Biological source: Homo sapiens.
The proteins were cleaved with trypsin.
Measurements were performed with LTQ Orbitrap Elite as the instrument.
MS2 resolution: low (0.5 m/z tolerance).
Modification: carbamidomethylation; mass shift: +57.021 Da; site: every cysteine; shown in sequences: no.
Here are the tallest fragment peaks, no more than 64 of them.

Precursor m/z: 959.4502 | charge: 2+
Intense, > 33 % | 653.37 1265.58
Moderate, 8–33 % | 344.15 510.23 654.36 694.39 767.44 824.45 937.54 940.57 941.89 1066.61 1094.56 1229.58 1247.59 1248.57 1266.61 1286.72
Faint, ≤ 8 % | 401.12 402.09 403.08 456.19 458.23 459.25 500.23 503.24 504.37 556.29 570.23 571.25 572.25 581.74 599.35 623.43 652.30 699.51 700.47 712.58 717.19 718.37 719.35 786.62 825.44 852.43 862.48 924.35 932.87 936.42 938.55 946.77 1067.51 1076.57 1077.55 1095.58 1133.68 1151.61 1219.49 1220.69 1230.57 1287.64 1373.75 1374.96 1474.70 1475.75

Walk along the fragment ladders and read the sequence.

The neutral mass is 1916.886 Da for the 2+ precursor at m/z 959.4502.

Here is the y series, read from the C-terminus and starting from water plus a proton (19.018):
y? 344.15: +325.13 = unidentified residues
y? 459.25: +115.10 = D
y? 556.29: +97.04 = P
y? 653.37: +97.08 = P
y? 767.44: +114.07 = N
y? 824.45: +57.01 = G
y? 937.54: +113.09 = L/I
y? 1066.61: +129.07 = E
y? 1229.58: +162.97 = Y
y? 1286.72: +57.14 = G
y? 1373.75: +87.03 = S
y? 1474.70: +100.95 = T
Going from the last y ion to the whole peptide (MH+): 443.19 = unidentified residues

With a proton (1.007) as the starting point, the b ladder from the N-terminus reads:
b? 852.43: +851.42 = unidentified residues
b? 1094.56: +242.13 = possibly E + L/I, or K/Q + N
b? 1151.61: +57.05 = G
b? 1265.58: +113.97 = N

From these steps alone: [443.19]TSGYELGNPPD[325.13]. Read L as L or I.

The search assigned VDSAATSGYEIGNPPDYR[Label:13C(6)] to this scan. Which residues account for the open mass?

VDSAA weighs 443.202, for the gap of 443.19.
YR[Label:13C(6)] weighs 325.185, for the gap of 325.13.
Peptide mass: 1916.885 Da (calculated).

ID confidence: near certain
Ion assignments: 344.15 (y2 +YR[Label:13C(6)]) | 459.25 (y3 +D) | 556.29 (y4 +P) | 653.37 (y5 +P) | 767.44 (y6 +N) | 824.45 (y7 +G) | 937.54 (y8 +I) | 1066.61 (y9 +E) | 1229.58 (y10 +Y) | 1286.72 (y11 +G) | 1373.75 (y12 +S) | 1474.70 (y13 +T) | 852.43 (b9) | 1094.56 (b11 +EI) | 1151.61 (b12 +G) | 1265.58 (b13 +N) | 1076.57 (b11-H2O) | 1133.68 (b12-H2O) | 1247.59 (b13-H2O) | 1248.57 (b13-NH3) | 654.36 (y5 iso1) | 825.44 (y7 iso1) | 938.55 (y8 iso1) | 1067.51 (y9 iso1) | 1077.55 (b11-H2O iso1) | 1095.58 (b11 iso1) | 1230.57 (y10 iso1) | 1266.61 (b13 iso1) | 1287.64 (y11 iso1) | 1475.75 (y13 iso1)